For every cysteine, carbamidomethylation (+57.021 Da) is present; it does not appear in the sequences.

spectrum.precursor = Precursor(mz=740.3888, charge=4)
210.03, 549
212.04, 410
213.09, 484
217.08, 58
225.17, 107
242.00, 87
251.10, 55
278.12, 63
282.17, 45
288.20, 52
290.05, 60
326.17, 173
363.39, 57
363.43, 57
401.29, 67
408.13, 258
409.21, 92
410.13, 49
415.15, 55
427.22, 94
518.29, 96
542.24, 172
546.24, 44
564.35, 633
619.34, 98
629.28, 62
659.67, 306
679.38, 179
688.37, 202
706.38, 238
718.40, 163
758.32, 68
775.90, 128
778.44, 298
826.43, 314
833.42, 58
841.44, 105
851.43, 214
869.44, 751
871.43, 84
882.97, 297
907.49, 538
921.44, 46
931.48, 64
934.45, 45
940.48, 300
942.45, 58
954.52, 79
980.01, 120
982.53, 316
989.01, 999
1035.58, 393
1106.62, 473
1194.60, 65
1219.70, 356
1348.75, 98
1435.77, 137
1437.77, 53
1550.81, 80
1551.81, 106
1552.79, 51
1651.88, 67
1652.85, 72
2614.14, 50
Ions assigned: 288.20 y2 +IR, 401.29 y3 +L, 564.35 y4 +Y, 679.38 y5 +D, 778.44 y6 +V, 907.49 y7 +E, 1035.58 y8 +K, 518.29 y8^2+, 1106.62 y9 +A, 1219.70 y10 +L, 1348.75 y11 +E, 1435.77 y12 +S, 718.40 y12^2+, 1550.81 y13 +D, 775.90 y13^2+, 826.43 y14^2+ +T, 882.97 y15^2+ +L, 940.48 y16^2+ +D, 989.01 y17^2+ +P, 659.67 y17^3+, 619.34 b5, 706.38 b6 +S, 869.44 b7 +Y, 982.53 b8 +L, 1194.60 b10 +PD, 931.48 y16-18^2+, 980.01 y17-18^2+, 688.37 b6-18, 851.43 b7-18, 841.44 a7, 954.52 a8, 213.09 internal-PD, 217.08 internal-TD, 251.10 internal-SY, 326.17 internal-LPD, 427.22 internal-PDLT, 629.28 internal-PDLTDS, 1551.81 y13 isotope
Likeliest peptide: KFETLSYLPDLTDSELAKEVDYLIR
Chance of being right: 0.99
Mass error: -0.4 ppm
Backbone bonds with an ion: 19 of 24
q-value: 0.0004
Precursor neutral mass: 2957.526 Da

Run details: The sample material stems from Arabidopsis thaliana. Sample conditions: strain: Col-0; material: seedlings; time: 2 weeks old. Digestion enzyme: trypsin. Setup: Q Exactive, HCD.